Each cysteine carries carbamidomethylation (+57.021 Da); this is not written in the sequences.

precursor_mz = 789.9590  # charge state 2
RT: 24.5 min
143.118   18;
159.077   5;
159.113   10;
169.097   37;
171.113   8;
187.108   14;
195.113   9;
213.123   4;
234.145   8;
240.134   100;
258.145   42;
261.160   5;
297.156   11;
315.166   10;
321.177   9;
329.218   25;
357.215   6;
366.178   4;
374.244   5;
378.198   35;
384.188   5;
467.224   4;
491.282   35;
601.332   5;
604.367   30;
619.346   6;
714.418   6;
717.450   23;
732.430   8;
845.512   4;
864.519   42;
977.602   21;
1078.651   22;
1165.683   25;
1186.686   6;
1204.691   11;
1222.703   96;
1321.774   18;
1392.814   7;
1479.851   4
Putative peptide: VSAVGSTLFLLLGSSK
Match confidence: high
Error: +0.4 ppm | Cleavages seen: 14 of 15 | Protein: Isoform 2 of Lipopolysaccharide-responsive and beige-like anchor protein (Lrba, Q9ESE1-2) | Organism: Mus musculus | Precursor neutral mass: 1577.903 Da | Residues whose order the peaks leave open: S15-K16
Fragment annotation: b3-H2O (240.134) | y12 (1222.703) | b3 (258.145) | y8 (864.519) | b2-H2O (169.097) | y5 (491.282) | y4 (378.198) | y6 (604.367) | a4 (329.218) | y11 (1165.683) | y7 (717.450) | y10 (1078.651) | y9 (977.602) | int(AV-CO) (143.118) | y13 (1321.774) | b2 (187.108) | y12-H2O (1204.691) | a2 (159.113) | int(SAVG) (315.166) | y3 (321.177) | y2 (234.145) | int(AV) (171.113) | y14 (1392.814) | b4 (357.215) | int(LFL) (374.244) | int(SA) (159.077) | int(LF) (261.160) | y15 (1479.851)

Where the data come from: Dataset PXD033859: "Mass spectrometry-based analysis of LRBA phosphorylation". In terms of species, the sample is from Mus musculus. Sample details: strain: HEK293T; extract: trypsin digest. The protease used was trypsin. MS instrument: Orbitrap Fusion Lumos.